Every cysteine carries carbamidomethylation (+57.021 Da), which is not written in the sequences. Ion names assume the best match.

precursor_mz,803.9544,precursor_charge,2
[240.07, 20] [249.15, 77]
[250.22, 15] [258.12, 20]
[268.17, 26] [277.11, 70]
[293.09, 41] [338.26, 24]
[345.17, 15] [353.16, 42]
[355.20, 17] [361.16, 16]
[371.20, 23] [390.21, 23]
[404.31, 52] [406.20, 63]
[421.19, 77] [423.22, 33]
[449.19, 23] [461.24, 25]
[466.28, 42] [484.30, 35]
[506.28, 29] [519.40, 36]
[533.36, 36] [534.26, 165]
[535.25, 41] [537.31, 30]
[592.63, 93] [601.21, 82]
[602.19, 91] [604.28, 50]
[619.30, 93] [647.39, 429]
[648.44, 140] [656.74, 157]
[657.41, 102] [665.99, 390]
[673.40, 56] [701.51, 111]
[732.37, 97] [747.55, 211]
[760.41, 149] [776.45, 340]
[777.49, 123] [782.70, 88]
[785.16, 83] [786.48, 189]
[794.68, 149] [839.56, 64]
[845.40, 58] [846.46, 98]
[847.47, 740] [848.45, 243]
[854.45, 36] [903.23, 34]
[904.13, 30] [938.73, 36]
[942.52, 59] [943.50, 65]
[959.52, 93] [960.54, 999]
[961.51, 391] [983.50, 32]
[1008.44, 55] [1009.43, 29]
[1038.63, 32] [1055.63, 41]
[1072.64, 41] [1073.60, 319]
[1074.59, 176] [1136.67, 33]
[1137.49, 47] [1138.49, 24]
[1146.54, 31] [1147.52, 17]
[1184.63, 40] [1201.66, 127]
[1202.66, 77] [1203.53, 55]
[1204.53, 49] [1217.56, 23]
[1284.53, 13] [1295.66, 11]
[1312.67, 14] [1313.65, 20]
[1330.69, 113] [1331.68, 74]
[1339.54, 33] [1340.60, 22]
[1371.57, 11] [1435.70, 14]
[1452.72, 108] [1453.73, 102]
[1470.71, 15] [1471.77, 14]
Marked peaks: [(268.17, "y2"), (404.31, "y3"), (533.36, "y4"), (647.39, "y5"), (776.45, "y6"), (847.47, "y7"), (960.54, "y8"), (1073.60, "y9"), (537.31, "y9++"), (1201.66, "y10"), (601.21, "y10++"), (1330.69, "y11"), (665.99, "y11++"), (747.55, "y12++"), (277.11, "b2"), (406.20, "b3"), (534.26, "b4"), (760.41, "b6"), (1203.53, "b10"), (1339.54, "b11"), (1452.72, "b12"), (1055.63, "y9-H2O"), (1184.63, "y10-NH3"), (1313.65, "y11-NH3"), (1435.70, "b12-NH3"), (249.15, "a2"), (506.28, "a4"), (619.30, "a5"), (732.37, "a6"), (794.68, "prec-H2O++"), (535.25, "b4 iso1"), (648.44, "y5 iso1"), (777.49, "y6 iso1"), (848.45, "y7 iso1"), (961.51, "y8 iso1"), (1202.66, "y10 iso1"), (1204.53, "b10 iso1"), (1331.68, "y11 iso1"), (1340.60, "b11 iso1"), (1453.73, "b12 iso1")]
Best match: LYEQILAENEK[+8.0142]LK[+8.0142] [0.99]
Error: -0.4 ppm
Share of listed intensity explained: 70%
Cleavages seen: 12 of 12
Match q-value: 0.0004
Species: Homo sapiens
Order taken from the database: none

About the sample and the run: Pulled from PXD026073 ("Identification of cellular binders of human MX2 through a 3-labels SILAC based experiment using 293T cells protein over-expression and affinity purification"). The sample was sourced from Homo sapiens. Recorded for this sample: strain: 293T; material: cell lysate; extract: streptavidin affinity purification. Protease for the digest: trypsin. Spectra from LTQ Orbitrap Velos. Fragment masses are of low resolution, good to about 0.5 m/z.